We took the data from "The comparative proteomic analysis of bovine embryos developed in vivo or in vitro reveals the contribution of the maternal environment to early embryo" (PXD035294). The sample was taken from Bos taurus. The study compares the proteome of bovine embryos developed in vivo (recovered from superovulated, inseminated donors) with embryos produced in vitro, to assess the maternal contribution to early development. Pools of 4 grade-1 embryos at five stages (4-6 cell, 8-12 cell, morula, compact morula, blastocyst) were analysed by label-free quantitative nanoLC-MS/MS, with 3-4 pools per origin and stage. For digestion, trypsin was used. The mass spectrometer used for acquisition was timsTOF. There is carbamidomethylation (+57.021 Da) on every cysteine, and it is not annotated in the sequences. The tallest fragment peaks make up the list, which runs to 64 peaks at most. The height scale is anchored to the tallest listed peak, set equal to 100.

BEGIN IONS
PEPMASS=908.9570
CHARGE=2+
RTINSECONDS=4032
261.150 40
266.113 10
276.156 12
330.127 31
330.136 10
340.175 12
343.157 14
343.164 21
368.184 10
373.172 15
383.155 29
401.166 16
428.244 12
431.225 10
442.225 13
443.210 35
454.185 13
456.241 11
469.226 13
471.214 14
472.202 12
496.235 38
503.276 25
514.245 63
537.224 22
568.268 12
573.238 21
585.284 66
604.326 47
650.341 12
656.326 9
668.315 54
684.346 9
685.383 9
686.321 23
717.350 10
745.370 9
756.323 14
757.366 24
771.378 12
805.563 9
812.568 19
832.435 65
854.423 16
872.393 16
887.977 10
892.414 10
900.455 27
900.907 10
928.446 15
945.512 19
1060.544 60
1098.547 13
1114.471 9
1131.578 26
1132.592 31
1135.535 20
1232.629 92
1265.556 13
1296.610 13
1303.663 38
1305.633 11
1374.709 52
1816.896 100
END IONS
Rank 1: ALEEAATADLDITEINK (99%)
PTMs: none
Chemical formula: C77H129N19O31
Intensity explained: 57%
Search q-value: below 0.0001
Taxon: Bos taurus
Neutral mass: 1815.899 Da
Peak labels: 1816.896: precursor; 1232.629: y11; 585.284: b6; 832.435: y7; 514.245: b5; 1060.544: y9; 668.315: b7-H2O; 1374.709: y13; 604.326: y5; 496.235: b5-H2O; 1303.663: y12; 443.210: b4; 330.127: int EEA; 1131.578: y10; 503.276: y4; 757.366: b8; 945.512: y8; 401.166: int EEAA; 872.393: b9